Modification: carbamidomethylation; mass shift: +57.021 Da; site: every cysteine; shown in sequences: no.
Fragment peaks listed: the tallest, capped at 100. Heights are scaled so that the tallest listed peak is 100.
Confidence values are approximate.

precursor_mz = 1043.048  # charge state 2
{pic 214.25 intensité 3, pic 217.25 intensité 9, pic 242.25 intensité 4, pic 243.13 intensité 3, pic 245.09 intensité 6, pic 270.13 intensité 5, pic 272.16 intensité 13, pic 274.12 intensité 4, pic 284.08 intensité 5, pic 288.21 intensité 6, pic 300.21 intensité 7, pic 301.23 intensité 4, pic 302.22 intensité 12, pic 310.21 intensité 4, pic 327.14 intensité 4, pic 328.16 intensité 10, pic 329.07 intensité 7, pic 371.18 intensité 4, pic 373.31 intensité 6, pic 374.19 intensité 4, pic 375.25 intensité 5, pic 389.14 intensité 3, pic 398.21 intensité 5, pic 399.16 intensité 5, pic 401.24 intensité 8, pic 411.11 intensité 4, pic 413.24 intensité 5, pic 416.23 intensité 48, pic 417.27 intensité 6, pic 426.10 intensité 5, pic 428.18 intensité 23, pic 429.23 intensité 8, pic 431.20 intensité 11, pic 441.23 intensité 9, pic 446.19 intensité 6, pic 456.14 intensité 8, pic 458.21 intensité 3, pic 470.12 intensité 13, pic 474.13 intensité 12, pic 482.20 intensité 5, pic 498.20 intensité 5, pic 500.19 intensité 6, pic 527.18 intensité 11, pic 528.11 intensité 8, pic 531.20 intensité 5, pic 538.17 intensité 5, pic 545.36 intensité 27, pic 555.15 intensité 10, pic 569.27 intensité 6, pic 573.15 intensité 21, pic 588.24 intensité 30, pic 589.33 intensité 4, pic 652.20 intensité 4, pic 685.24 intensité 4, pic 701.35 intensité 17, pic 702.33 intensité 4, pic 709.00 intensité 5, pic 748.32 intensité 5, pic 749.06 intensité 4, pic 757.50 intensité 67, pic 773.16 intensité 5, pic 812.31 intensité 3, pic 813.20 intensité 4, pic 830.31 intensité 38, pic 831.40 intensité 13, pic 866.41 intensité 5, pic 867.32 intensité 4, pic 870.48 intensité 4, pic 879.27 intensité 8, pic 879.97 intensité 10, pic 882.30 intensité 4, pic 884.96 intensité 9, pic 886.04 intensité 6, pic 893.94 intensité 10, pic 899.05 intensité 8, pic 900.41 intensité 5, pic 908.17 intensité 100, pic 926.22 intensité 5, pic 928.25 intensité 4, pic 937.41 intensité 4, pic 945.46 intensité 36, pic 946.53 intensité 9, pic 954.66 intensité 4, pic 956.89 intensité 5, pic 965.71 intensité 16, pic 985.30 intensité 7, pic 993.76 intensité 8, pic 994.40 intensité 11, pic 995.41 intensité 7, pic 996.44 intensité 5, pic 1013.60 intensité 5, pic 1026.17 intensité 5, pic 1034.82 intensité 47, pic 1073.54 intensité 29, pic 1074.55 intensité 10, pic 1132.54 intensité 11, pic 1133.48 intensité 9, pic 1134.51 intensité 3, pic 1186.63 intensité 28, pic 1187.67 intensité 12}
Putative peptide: WIQINQGIHESQLYSLR
Probability correct: 0.90
Could also be: none
Formula: C94H145N27O27
Matched intensity: 13%
Backbone bonds with an ion: 7 of 16
Peak assignments: 272.16 a2, 288.21 y2, 300.21 b2, 375.25 y3, 411.11 b3-NH3, 428.18 b3, 429.23 b3 13C, 538.17 y4, 866.41 y7, 1073.54 b9-NH3, 1074.55 b9-NH3 13C, 1132.54 y9, 1133.48 y9 13C

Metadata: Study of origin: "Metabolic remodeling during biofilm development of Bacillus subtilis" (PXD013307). Material from Bacillus subtilis subsp. subtilis NCIB 3610 = ATCC 6051 = DSM 10 was analysed. The sample: strain: NCIB 3610; material: pellicle biofilm cells; time: 28 h. For digestion, trypsin was used. Fragmentation type: HCD. The fragment scans are low resolution (about ±0.5 m/z).